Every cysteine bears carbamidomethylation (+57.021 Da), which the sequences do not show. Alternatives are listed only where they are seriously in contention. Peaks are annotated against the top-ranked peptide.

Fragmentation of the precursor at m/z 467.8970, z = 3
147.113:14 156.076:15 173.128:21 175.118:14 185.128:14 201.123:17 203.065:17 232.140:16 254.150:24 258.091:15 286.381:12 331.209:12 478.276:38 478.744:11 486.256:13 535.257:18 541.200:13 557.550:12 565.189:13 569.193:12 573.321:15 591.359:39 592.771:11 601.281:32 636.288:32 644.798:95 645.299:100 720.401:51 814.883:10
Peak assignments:
173.128 a2
175.118 y1
201.123 b2
203.065 internal SD
232.140 y2
331.209 y3
478.276 y4
486.256 y8++
535.257 y9-NH3++
591.359 y5
592.771 y10-NH3++
601.281 y10++
636.288 y11-NH3++
644.798 y11++
645.299 y11++ isotope
720.401 y6
Proposed peptide: ISDDNHELFVGR - 99%
Elemental formula: C60H92N18O21
Calculated monoisotopic mass: 1400.6684 Da
Mass error: +0.5 ppm
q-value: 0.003
Measured neutral mass: 1400.669 Da
Order not shown by the fragments: N5-H6

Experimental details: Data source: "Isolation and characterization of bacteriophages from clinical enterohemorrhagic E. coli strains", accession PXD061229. Peptides were produced with trypsin as the protease. MS2 spectra: HCD, acquired on Orbitrap Fusion Lumos.